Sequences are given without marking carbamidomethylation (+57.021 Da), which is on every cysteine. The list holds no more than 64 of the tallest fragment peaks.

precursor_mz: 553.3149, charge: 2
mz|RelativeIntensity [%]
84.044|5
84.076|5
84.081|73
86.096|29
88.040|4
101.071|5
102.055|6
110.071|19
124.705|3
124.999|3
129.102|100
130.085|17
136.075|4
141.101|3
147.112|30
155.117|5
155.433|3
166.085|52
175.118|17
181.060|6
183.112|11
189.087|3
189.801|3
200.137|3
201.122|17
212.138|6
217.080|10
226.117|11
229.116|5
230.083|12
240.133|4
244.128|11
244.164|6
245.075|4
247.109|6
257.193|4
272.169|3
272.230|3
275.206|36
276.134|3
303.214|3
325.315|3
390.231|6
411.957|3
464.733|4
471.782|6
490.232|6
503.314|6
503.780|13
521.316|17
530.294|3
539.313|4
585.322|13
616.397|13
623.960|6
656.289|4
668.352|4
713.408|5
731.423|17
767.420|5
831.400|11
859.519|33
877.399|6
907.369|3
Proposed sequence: VM[+15.9949]KDILDKK
Match confidence: highly likely, 90%
PTMs: oxidation on M2 | Molecular formula: C48H88N12O15S | Calculated mass: 1104.6213 Da | Precursor error: -5.5 ppm | Cleavages seen: 8 of 8 | Organism: Mytilus edulis | Precursor neutral mass: 1104.615 Da | Order taken from the database: none
What each peak is: y1-H2O = 129.102, K-NH3 immonium = 84.081, y2 = 275.206, y7 = 859.519, y1 = 147.112, L/I immonium = 86.096, y1-NH3 = 130.085, p-CH4SO^2+ = 521.316, y6 = 731.423, y5 = 616.397, y8^2+ = 503.780, b2-CH4SO = 183.112, y8-CH4SO^2+ = 471.782, b2 = 247.109, b4 = 490.232, y4 = 503.314, y3 = 390.231, y6-H2O = 713.408, b7-CH4SO = 767.420, b5-CH4SO = 539.313, y2-H2O = 257.193, D immonium = 88.040

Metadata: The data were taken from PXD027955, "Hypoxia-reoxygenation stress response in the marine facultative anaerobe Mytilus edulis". Sample from Mytilus edulis. Sample conditions: material: digestive gland mitochondria; extract: phosphoprotein enrichment; treatment: normoxic control. Protease: trypsin. Instrument | Q Exactive.